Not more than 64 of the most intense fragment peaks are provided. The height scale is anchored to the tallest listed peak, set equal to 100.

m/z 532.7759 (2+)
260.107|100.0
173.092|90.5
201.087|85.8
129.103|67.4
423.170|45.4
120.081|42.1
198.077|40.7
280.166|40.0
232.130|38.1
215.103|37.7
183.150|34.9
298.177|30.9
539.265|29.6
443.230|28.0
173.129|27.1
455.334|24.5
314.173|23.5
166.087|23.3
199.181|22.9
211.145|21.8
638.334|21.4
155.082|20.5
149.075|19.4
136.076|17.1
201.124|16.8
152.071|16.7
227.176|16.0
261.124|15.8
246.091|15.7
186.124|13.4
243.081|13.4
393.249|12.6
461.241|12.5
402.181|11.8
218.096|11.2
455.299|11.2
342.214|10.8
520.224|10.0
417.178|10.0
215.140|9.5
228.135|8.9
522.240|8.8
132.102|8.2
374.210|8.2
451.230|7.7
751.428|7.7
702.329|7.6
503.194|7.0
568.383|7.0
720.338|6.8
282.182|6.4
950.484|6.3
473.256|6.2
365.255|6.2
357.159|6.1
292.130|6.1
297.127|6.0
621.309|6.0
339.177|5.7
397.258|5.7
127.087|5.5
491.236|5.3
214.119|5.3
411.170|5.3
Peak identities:
260.107: b2
423.170: b3
280.166: internal-PIS-H2O
232.130: y2
215.103: y2-NH3
298.177: internal-PIS
136.076: immonium Y
243.081: b2-NH3
461.241: internal-YPIS
520.224: b4
374.210: internal-YPI
702.329: b6-H2O
503.194: b4-NH3
720.338: b6
214.119: y2-H2O
Top hit: MQYPISINV, 0.99
PTMs: none
Calculated mass: 1063.5372 Da
Taxon: Homo sapiens
Measured neutral mass: 1063.537 Da

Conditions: The sample material stems from Homo sapiens. Conditions of this sample: material: lung tumor tissue; clinical group: non-small cell lung carcinoma; extract: MHC class I immunoprecipitation (W6/32), eluted peptides. Enzyme field: none; sample not digested. For these measurements the instrument was orbitrap.